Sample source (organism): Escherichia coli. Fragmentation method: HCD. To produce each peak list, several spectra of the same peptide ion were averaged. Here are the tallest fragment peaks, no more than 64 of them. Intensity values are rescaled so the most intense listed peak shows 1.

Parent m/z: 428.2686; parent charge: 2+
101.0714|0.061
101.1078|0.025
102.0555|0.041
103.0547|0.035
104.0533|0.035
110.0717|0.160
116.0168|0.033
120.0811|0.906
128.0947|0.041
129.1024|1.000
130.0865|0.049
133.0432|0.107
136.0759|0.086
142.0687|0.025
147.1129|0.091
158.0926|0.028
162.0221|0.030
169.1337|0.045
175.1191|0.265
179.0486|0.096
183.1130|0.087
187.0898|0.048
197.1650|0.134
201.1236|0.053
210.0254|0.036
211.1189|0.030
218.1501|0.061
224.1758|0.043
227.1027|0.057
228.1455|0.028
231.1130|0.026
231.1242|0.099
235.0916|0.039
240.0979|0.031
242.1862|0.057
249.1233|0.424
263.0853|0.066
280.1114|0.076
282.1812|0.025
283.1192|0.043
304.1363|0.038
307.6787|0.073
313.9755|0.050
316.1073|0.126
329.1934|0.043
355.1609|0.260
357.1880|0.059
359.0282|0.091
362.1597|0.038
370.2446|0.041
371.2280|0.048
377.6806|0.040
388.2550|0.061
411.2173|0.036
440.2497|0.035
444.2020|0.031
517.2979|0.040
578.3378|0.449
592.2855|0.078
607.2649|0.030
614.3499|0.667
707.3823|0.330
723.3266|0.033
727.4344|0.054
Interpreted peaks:
  147.1129 y1
  388.2550 y3
  517.2979 y4
  614.3499 y5
  307.6787 y5++
  727.4344 y6
  242.1862 b2
  129.1024 y1-H2O
  130.0865 y1-NH3
  370.2446 y3-H2O
  371.2280 y3-NH3
  224.1758 b2-H2O
  101.1078 a1
  355.1609 int(PEQ)
  101.0714 imm(Q)
  102.0555 imm(E)
Peptide call: KIPEQLK (high)
Mods: none
Share of listed intensity explained: 35%
Residues whose order the peaks leave open: Q5-L6